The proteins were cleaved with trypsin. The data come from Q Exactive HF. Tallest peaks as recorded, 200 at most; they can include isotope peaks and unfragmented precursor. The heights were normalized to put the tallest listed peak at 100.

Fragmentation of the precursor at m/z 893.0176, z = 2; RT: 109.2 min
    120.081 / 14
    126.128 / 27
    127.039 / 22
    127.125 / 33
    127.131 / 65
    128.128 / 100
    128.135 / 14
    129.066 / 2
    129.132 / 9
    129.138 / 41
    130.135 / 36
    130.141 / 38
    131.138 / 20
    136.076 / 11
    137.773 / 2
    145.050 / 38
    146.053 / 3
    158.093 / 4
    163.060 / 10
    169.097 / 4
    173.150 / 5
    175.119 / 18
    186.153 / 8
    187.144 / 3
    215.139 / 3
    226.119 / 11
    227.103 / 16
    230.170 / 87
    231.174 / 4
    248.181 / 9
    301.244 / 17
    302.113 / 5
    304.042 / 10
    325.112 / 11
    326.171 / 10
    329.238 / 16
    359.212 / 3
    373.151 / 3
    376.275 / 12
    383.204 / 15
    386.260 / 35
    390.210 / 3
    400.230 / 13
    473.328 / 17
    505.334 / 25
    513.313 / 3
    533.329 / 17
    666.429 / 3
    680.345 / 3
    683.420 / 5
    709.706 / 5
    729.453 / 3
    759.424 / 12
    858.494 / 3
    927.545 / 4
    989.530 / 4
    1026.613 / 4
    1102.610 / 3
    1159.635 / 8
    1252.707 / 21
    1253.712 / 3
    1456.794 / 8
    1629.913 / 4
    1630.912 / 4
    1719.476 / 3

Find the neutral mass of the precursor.
From (m/z − 1.00728) × 2 we get 1784.021 Da.

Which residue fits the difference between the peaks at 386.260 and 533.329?
The interval measures 147.069 and matches phenylalanine (F), residue mass 147.068.

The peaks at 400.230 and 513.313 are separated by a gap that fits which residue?
Spacing 113.083 -> leucine or isoleucine (L/I), residue mass 113.084.

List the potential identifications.
  (+229.16)-VGFPEVMLGILPGAR (99%)

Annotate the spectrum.
immonium F: 120.081
tag reporter: 126.128
tag reporter: 127.125
tag reporter: 127.131
tag reporter: 128.128
tag reporter: 128.135
internal-GA: 129.066
tag reporter: 129.132
tag reporter: 129.138
tag reporter: 130.135
tag reporter: 130.141
tag reporter: 131.138
y1-17: 158.093
y1: 175.119
internal-PGA: 226.119
internal-PE: 227.103
intact tag: 230.170
intact tag 13C: 231.174
a1: 301.244
internal-PEV: 326.171
b1: 329.238
y4-17: 383.204
b2: 386.260
y4: 400.230
a3: 505.334
y5: 513.313
b3: 533.329
y7: 683.420
b5: 759.424
b6: 858.494
y9: 927.545
b7: 989.530
y10: 1026.613
b8: 1102.610
b9: 1159.635
y12: 1252.707
y12 13C: 1253.712
y14: 1456.794

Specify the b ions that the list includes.
b1, b2, b3, b5, b6, b7, b8 and b9.

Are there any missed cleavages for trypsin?
Zero missed sites.